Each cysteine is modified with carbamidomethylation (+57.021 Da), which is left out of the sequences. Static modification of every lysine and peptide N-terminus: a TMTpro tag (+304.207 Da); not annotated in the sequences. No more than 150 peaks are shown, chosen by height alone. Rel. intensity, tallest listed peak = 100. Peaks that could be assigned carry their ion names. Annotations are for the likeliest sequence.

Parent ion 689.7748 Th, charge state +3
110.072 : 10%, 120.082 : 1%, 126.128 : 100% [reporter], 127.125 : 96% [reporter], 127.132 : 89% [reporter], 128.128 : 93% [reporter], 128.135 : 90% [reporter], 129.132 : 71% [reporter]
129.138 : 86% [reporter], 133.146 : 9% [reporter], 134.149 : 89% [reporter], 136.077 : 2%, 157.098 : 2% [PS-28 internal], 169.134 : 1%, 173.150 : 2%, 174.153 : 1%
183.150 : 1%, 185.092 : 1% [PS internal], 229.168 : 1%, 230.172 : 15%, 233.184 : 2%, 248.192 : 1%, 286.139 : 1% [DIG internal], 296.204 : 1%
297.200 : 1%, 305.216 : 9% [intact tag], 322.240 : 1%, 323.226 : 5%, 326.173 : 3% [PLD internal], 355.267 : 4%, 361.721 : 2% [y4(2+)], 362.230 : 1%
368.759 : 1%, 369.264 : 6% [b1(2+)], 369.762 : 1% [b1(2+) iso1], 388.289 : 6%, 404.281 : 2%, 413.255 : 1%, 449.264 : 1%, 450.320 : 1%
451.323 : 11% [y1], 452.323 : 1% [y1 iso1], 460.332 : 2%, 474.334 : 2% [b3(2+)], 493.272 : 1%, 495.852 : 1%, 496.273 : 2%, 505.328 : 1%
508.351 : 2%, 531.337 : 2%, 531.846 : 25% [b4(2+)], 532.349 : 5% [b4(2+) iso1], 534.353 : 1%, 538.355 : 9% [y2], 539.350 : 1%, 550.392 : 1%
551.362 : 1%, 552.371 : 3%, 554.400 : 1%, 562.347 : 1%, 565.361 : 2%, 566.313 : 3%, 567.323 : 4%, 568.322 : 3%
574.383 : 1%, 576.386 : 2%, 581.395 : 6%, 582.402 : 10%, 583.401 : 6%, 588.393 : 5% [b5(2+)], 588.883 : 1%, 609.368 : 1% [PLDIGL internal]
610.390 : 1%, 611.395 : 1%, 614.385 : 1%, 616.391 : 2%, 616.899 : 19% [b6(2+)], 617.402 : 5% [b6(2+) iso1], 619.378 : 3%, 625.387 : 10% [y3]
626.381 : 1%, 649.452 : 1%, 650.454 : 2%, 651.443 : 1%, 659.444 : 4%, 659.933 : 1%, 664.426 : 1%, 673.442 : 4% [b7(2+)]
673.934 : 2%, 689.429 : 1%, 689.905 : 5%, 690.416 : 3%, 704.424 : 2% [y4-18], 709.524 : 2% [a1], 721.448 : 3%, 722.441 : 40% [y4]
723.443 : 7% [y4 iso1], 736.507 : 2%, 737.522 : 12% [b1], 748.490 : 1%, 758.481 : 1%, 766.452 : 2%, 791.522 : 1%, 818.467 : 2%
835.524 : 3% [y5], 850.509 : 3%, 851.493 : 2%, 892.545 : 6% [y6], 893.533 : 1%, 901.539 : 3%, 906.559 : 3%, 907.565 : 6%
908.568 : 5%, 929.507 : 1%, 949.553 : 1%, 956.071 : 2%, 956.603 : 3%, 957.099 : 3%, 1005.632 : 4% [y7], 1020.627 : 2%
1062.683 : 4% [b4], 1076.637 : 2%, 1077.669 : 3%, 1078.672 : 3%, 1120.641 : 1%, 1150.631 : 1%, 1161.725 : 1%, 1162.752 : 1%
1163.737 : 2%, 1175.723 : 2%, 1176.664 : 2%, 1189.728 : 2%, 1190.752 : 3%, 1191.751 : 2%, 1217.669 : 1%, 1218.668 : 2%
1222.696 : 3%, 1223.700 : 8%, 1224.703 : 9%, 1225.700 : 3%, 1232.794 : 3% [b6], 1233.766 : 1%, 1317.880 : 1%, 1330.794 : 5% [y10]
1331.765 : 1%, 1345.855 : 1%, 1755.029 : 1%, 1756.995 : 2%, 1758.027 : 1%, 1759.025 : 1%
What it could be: {"KPLDIGLPSSK": "99%"}
Modifications: only the fixed ones; Error: +5.1 ppm; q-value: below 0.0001; Precursor neutral mass: 2066.303 Da

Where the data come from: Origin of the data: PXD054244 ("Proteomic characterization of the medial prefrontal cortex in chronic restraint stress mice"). Sample source (organism): Mus musculus. Protein digestion was performed with trypsin. Source instrument: Orbitrap Fusion Lumos.